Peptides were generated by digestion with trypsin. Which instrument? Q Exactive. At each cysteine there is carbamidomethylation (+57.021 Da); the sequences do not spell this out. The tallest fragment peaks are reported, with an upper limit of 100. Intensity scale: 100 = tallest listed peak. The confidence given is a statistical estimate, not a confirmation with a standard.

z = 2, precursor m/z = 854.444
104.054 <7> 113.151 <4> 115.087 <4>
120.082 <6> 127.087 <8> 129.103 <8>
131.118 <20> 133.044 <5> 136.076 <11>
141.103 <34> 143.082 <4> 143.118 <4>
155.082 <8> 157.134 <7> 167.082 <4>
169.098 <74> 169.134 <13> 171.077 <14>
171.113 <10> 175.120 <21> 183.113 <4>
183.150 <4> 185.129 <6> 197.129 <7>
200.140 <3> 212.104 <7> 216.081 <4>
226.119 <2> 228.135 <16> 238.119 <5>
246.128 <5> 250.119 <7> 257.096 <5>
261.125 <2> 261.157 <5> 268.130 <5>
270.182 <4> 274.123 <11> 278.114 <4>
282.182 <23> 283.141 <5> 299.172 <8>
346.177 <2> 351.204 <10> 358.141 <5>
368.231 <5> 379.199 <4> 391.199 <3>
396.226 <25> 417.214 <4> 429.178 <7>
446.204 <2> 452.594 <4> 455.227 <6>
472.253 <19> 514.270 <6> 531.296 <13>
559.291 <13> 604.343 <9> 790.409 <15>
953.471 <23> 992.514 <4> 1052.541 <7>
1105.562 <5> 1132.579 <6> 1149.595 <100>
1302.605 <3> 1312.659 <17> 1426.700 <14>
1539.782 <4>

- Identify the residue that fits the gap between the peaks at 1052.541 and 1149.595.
  The step is 97.054; proline (P) has residue mass 97.053 and matches it.

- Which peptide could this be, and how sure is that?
  PALNYPVYGETTQVR - 99%

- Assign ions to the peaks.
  [(136.076, "immonium Y"), (141.103, "a_2"), (157.134, "internal AL-CO"), (169.098, "b_2"), (169.134, "internal PV-CO"), (175.120, "y_1"), (185.129, "internal AL"), (197.129, "internal PV"), (200.140, "internal LN-CO"), (228.135, "internal LN"), (250.119, "internal NY-CO"), (261.125, "internal YP"), (278.114, "internal NY"), (282.182, "b_3"), (299.172, "internal ALN"), (368.231, "a_4"), (379.199, "b_4-NH3"), (391.199, "internal LNY"), (396.226, "b_4"), (417.214, "internal PVYG"), (531.296, "a_5"), (559.291, "b_5"), (604.343, "y_5"), (790.409, "y_7"), (953.471, "y_8"), (1052.541, "y_9"), (1149.595, "y_10"), (1312.659, "y_11"), (1426.700, "y_12"), (1539.782, "y_13")]

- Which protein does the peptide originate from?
  Proteoglycan 4 (PRG4, Q92954), residues 1286 to 1300.